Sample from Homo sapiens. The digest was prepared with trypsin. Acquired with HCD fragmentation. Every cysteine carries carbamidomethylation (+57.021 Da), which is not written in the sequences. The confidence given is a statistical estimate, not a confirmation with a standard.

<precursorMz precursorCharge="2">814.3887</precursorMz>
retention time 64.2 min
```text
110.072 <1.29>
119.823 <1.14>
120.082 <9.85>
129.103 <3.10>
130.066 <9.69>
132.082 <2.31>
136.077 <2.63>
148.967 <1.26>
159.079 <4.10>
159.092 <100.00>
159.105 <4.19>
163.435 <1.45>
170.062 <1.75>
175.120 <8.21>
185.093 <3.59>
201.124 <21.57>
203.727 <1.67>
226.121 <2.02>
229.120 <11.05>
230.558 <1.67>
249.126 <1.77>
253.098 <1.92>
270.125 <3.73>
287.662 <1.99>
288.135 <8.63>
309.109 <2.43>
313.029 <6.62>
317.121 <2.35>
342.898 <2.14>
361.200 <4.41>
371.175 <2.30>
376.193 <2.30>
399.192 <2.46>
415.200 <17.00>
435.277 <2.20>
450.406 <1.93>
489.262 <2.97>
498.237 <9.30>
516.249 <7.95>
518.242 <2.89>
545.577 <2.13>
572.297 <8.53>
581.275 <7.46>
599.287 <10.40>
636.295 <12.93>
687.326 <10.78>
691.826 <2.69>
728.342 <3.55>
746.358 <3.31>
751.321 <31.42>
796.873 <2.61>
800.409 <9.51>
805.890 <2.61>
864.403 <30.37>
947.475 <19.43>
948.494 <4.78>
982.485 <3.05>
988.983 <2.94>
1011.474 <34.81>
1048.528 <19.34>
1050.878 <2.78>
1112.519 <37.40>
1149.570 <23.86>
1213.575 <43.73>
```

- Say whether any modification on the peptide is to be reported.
  Yes, as follows: oxidation on M9.

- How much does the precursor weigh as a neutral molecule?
  That works out to 1626.763 Da: (m/z − 1.00728) × 2.

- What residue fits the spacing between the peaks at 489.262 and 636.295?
  The step is 147.033; methionine (M) with oxidation has residue mass 147.035 and matches it.

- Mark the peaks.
  imm F 120.082; imm W 159.092; y1 175.120; a2 201.124; b2 229.120; internal-TF 249.126; internal-WT-H2O 270.125; internal-WT 288.135; y2 361.200; b3 415.200; y3 489.262; b4-H2O 498.237; b4 516.249; y4-CH4SO 572.297; b5-H2O 599.287; y4 636.295; y5-CH4SO 687.326; b6-H2O 746.358; y5 751.321; y6-CH4SO 800.409; y6 864.403; y7-CH4SO 947.475; y7 1011.474; y8-CH4SO 1048.528; y8 1112.519; y9-CH4SO 1149.570; y9 1213.575

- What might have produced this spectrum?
    DLWTTFIDM[+15.9949]QWR [high, 99%]

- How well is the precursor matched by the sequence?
  Referenced to the computed m/z of 814.3823, the error is +7.8 ppm.

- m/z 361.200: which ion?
  m/z 361.200, ion y2, the last 2 residues (WR), charge 1+.

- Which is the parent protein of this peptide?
  ATP-sensitive inward rectifier potassium channel 10 (KCNJ10, P78508), residues 54 to 65.

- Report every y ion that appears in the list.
  y1, y2, y3, y4, y5, y6, y7, y8 and y9.